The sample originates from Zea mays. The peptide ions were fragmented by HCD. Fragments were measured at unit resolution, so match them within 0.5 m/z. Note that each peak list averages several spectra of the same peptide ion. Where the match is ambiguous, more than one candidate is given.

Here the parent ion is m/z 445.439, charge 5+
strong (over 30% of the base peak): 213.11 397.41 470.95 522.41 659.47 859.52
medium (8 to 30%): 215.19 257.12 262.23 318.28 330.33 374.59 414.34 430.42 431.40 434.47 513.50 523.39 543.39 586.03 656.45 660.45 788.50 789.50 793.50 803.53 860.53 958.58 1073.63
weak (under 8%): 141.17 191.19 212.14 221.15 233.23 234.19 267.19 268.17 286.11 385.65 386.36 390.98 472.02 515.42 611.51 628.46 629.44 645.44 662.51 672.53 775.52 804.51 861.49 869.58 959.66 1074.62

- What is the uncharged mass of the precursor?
  2222.159 Da. Working: subtract the proton mass 1.00728 from the m/z, then multiply by 5.

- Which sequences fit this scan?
  RKEELHFLPDVAEHFLSR - 99%

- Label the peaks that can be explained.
  397.41 -> b6++; 470.95 -> b7++; 522.41 -> y4; 659.47 -> y5; 859.52 -> y7; 330.33 -> y5++; 788.50 -> y6; 430.42 -> y7++; 523.39 -> y4 13C; 262.23 -> y2; 660.45 -> y5 13C; 860.53 -> y7 13C; 586.03 -> y10++; 414.34 -> b3; 958.58 -> y8; 1073.63 -> y9; 656.45 -> b5; 543.39 -> b4; 793.50 -> b6; 789.50 -> y6 13C; 628.46 -> a5; 267.19 -> b2-H2O; 1074.62 -> y9 13C; 959.66 -> y8 13C; 390.98 -> y10+++; 515.42 -> a4; 386.36 -> a3

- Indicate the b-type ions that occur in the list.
  b3, b4, b5, b6 and b7.